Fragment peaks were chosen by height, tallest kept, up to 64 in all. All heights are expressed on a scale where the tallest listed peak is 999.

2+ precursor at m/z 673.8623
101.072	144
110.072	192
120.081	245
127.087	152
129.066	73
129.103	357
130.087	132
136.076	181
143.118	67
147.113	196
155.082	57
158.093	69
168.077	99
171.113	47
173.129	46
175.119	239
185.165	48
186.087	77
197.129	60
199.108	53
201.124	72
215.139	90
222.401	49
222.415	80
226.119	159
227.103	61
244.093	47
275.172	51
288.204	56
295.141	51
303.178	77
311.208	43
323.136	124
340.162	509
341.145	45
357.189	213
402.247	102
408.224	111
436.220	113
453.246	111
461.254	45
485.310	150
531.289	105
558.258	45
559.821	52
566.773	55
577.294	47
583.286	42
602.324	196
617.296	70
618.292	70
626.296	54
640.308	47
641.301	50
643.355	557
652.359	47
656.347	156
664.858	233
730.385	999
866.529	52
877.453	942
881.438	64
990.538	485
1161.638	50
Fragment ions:
  175.119 y1 +R
  303.178 y2 +Q
  402.247 y3 +V
  531.289 y4 +E
  602.324 y5 +A
  730.385 y7 +GA
  877.453 y8 +F
  990.538 y9 +L
  559.821 y10^2 +K
  357.189 b3 +(+43.01)-QGK
  158.093 y1-17
  340.162 b3-17
  453.246 b4-17
  656.347 b6-18
  664.858 p-18^2
  129.066 int(GA)
  101.072 imm Q
  120.081 imm F
Proposed sequence: (+43.01)-QGKLFGAAEVQR - fairly high or QGK(+43.01)LFGAAEVQR - very low
Precursor error: -0.1 ppm; Organism: Homo sapiens; Stretches of unproven order: Q1-G2, G6-A7

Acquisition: Origin (species): Homo sapiens. Proteolysis: trypsin. Fragmentation: HCD.